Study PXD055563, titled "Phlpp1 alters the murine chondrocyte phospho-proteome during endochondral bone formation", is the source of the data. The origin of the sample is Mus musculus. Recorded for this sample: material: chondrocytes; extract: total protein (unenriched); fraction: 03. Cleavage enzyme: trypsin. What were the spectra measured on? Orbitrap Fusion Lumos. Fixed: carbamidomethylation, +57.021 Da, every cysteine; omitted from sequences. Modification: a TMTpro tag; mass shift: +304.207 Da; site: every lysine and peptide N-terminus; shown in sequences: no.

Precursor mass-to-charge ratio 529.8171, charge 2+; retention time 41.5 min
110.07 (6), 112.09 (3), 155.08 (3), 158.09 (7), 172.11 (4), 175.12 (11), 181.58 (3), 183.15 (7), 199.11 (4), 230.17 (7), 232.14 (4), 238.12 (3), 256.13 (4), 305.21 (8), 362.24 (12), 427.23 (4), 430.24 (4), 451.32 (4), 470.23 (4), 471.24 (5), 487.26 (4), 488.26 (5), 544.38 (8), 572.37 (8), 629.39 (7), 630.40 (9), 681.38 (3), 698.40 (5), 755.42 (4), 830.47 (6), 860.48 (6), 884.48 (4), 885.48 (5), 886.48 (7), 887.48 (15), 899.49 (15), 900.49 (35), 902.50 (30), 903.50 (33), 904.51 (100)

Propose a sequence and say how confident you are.
1. GPIGPTGR, probability 98%

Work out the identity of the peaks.
b1 at 362.24 | y1 at 175.12 | b3 at 572.37 | whole tag at 305.21 | a3 at 544.38 | b4 at 629.39 | y1-NH3 at 158.09 | y5-NH3 at 470.23 | y5 at 487.26 | y4 at 430.24 | y2 at 232.14 | imm R-NH3 at 112.09